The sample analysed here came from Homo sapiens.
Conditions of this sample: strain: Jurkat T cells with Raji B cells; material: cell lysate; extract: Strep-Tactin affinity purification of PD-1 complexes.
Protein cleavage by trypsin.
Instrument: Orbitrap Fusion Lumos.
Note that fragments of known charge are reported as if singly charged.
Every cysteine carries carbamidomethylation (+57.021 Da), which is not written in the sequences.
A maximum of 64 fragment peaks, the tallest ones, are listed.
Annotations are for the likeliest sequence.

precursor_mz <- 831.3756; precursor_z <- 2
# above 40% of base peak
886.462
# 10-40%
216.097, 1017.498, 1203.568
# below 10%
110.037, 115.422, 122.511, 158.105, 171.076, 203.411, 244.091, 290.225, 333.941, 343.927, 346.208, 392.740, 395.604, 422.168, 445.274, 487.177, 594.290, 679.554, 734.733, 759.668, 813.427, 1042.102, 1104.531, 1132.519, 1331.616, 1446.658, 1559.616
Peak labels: 346.208 [y3 +AQK]; 445.274 [y4 +V]; 886.462 [y8]; 1017.498 [y9 +M]; 1132.519 [y10 +S[Formyl]]; 1203.568 [y11 +A]; 1331.616 [y12 +Q]; 1446.658 [y13 +D]; 216.097 [b2 +NT]; 244.091 [internal-DQ]
Top candidate: NTDQAS[Formyl]MPENTVAQK
Reliability: 0.80
Competing matches: -
Observed mass: 1660.737 Da